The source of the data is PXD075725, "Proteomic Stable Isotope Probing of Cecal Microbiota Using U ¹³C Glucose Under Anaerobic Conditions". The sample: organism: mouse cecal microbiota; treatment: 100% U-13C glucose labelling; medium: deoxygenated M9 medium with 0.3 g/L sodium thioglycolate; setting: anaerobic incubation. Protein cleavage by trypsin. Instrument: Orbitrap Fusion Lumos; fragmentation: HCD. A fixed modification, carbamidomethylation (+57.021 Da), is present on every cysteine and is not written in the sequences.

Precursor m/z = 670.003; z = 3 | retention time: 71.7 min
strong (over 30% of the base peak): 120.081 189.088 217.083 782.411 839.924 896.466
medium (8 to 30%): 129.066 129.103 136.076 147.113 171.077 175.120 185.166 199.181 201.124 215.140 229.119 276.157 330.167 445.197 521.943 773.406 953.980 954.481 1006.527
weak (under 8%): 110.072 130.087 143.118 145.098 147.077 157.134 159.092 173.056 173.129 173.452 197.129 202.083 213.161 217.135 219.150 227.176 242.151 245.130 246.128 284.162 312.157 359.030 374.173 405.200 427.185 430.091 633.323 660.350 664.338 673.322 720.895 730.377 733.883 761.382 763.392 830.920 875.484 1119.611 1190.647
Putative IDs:
* TDIDPFEAIMDKVKEEK, probability 0.99
Modified residues: none | Formula: C88H142N20O31S | Calculated mass: 2006.9871 Da | Intensity explained: 68% | Cleavages seen: 13 of 16 | Measured neutral mass: 2006.987 Da
Identified fragments: 782.411 = y13++, 217.083 = b2, 839.924 = y14++, 896.466 = y15++, 120.081 = imm(F), 189.088 = a2, 129.103 = y1-H2O, 954.481 = y16++ 13C, 201.124 = int DI-CO, 445.197 = b4, 1006.527 = y8, 229.119 = int DI, 953.980 = y16++, 147.113 = y1, 330.167 = b3, 276.157 = y2, 773.406 = y13-H2O++, 733.883 = y12++, 1190.647 = y10, 374.173 = int PFE, 245.130 = int PF, 217.135 = int PF-CO, 1119.611 = y9, 875.484 = y7, 405.200 = y3, 660.350 = y11++, 312.157 = b3-H2O, 427.185 = b4-H2O, 830.920 = y14-H2O++, 130.087 = y1-NH3